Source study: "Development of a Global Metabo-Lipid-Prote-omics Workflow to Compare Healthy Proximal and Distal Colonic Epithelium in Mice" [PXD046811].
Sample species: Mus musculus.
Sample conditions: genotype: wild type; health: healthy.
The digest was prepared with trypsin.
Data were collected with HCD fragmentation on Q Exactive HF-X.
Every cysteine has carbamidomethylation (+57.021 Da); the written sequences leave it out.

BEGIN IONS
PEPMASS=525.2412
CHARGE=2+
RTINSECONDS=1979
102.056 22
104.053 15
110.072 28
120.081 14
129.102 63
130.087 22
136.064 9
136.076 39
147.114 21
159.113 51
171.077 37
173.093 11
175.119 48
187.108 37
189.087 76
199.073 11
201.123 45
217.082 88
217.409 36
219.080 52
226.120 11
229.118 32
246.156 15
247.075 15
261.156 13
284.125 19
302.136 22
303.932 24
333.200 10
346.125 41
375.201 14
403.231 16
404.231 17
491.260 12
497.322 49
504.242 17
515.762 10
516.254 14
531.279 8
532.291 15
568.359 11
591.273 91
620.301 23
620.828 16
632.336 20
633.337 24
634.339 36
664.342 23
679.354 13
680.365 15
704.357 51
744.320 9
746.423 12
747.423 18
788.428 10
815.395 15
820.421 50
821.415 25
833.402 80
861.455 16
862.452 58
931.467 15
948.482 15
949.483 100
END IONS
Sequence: SEELSEAER
Match confidence: 0.75
Not ruled out: TDELSEEAR (0.15)
Labelled peaks (top candidate): 591.273 = y5+; 217.082 = b2+; 833.402 = y7+; 189.087 = a2+; 704.357 = y6+; 175.119 = y1+; 346.125 = b3+; 102.056 = immonium E; 504.242 = y4+; 815.395 = y7-H2O+; 375.201 = y3+; 199.073 = b2-H2O+